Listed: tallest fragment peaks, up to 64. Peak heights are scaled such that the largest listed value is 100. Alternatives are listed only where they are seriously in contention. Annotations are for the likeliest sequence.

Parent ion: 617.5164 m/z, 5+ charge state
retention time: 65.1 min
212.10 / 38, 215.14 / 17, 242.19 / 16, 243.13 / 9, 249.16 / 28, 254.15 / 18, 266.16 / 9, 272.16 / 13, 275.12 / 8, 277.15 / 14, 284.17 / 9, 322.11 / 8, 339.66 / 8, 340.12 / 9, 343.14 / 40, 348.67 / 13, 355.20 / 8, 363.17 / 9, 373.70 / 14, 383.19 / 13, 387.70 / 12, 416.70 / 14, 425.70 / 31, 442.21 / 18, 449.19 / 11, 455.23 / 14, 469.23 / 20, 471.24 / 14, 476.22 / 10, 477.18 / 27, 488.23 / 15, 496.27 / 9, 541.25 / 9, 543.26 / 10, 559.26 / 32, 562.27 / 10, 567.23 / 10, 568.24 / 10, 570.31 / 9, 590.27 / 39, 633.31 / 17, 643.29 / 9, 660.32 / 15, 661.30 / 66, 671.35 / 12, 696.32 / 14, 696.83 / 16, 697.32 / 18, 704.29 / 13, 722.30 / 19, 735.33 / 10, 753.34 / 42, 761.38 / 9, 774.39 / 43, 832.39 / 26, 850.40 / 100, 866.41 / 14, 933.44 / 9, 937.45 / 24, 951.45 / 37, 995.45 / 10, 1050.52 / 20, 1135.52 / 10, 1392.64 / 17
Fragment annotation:
y2 284.17
y4 488.23
y5 559.26
y6 696.32
y6++ 348.67
y7 753.34
y8 850.40
y8++ 425.70
y9 951.45
y9++ 476.22
y13 1392.64
y13++ 696.83
b3 272.16
b6 661.30
b7 774.39
b7++ 387.70
b8 937.45
b8++ 469.23
b9 1050.52
y2-H2O 266.16
y5-H2O 541.25
y6-H2O++ 339.66
y7-H2O 735.33
y8-H2O 832.39
y8-H2O++ 416.70
y9-H2O 933.44
b3-H2O 254.15
b6-H2O 643.29
b12-H2O++ 660.32
a6 633.31
internal PN 212.10
internal TL 215.14
internal LK 242.19
internal LE 243.13
internal IY-CO 249.16
internal HH 275.12
internal IY 277.15
internal SDH-H2O 322.11
internal SDH 340.12
internal PNM 343.14
internal VTPG 355.20
internal PNMV 442.21
internal KPNM 471.24
internal SDHH 477.18
internal PNMVT 543.26
internal PGHACT 567.23
Hits:
  ALSDHHIYLEGTLLKPNMVTPGHACTHK, 90%
PTMs: none; Molecular formula: C136H215N39O39S2; Calculated mass: 3082.5481 Da; Precursor mass error: -0.8 ppm; Intensity explained: 80%; Bonds covered: 13 of 27; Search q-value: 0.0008

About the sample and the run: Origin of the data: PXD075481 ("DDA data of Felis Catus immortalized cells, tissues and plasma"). The sample was prepared from Felis catus. Experimental condition: material: brain tissue; health: healthy. Proteins were cut into peptides with trypsin. Spectra from Q Exactive HF, fragmentation method HCD.